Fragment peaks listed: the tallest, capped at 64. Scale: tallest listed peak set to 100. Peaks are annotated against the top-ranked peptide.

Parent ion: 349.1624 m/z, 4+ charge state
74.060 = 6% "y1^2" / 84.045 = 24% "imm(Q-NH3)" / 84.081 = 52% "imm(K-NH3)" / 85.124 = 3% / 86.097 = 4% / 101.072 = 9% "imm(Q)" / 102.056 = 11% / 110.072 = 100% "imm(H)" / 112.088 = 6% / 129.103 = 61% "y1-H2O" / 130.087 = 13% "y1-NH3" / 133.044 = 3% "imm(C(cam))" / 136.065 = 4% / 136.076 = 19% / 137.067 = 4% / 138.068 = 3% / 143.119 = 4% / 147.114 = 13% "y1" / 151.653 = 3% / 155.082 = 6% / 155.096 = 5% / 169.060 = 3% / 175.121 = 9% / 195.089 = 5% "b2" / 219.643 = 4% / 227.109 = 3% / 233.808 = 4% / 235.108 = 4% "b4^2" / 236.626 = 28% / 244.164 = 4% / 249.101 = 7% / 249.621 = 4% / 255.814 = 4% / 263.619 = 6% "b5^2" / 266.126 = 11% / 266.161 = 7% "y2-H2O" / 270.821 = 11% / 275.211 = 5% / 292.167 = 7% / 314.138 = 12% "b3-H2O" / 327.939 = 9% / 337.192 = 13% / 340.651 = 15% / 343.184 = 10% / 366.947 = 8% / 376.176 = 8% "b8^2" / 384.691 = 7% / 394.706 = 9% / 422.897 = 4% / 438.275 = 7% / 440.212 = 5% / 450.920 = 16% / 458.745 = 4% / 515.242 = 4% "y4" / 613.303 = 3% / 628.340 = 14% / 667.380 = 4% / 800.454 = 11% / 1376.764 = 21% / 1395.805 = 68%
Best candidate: HGHHGPGAQC(cam)AHK, probability 99%
Mass error: -0.9 ppm
Bond coverage: 6 of 12
Species: Homo sapiens
Precursor neutral mass: 1392.620 Da

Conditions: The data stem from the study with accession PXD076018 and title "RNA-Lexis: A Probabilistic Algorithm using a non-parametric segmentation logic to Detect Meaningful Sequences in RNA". The sample material stems from Homo sapiens. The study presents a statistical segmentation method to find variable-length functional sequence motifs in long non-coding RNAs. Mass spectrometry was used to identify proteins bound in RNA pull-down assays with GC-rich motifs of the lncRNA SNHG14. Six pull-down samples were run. Digested with trypsin. Spectra were acquired on Orbitrap Exploris 480. Fragments with a clear isotope pattern were recalculated as singly charged ions.